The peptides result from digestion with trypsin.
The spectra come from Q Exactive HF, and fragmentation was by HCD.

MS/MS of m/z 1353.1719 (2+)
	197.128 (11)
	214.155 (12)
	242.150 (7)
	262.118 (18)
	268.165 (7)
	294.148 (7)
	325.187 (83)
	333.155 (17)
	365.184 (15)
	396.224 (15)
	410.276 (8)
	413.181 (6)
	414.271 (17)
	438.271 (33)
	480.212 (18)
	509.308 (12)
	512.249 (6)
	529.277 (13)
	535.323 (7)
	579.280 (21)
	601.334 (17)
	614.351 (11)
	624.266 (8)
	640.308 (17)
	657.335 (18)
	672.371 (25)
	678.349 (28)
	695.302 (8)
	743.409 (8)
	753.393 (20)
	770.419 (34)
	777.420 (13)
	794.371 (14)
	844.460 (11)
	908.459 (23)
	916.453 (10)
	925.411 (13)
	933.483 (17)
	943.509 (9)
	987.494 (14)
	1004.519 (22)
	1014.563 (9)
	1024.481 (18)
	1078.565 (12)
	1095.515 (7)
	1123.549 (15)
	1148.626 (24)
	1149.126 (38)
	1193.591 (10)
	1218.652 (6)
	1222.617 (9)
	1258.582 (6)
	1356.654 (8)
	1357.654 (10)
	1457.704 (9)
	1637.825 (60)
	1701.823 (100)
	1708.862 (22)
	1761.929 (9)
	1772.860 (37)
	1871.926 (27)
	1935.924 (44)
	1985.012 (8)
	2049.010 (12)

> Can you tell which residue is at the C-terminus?
K, lysine.

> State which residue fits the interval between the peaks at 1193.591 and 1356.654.
A residue mass of 163.063, that of tyrosine (Y), matches the observed gap of 163.063.

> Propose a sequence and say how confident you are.
FNAPVQIYAPFTYDAVMVVVDAM[Oxidation]K (confidence 98%)

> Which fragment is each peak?
internal PV	197.128
internal QI-CO	214.155
internal QI	242.150
b2	262.118
internal APV	268.165
y2	294.148
internal PVQ	325.187
b3	333.155
y3	365.184
internal APVQ	396.224
b4-NH3	413.181
internal PVQI	438.271
y4	480.212
b5-NH3	512.249
b5	529.277
y5	579.280
internal PVQIY	601.334
y6-CH4SO	614.351
internal PFTYD	624.266
b6-NH3	640.308
b6	657.335
internal PVQIYA	672.371
y6	678.349
internal PFTYDA	695.302
b7-NH3	753.393
b7	770.419
y7	777.420
y14-NH3 2+	794.371
y8-CH4SO	844.460
y8	908.459
b8-NH3	916.453
b8	933.483
b9-NH3	987.494
b9	1004.519
y10-CH4SO	1014.563
y10	1078.565
y11	1193.591
y22 2+	1222.617
y12	1356.654
y12 M+1	1357.654
y13	1457.704
y15-CH4SO	1637.825
y15	1701.823
y16-CH4SO	1708.862
y16	1772.860
y17-CH4SO	1871.926
y17	1935.924
y18-CH4SO	1985.012
y18	2049.010

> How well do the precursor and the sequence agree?
Taking 1353.1713 as the calculated m/z, the error equals +0.4 ppm.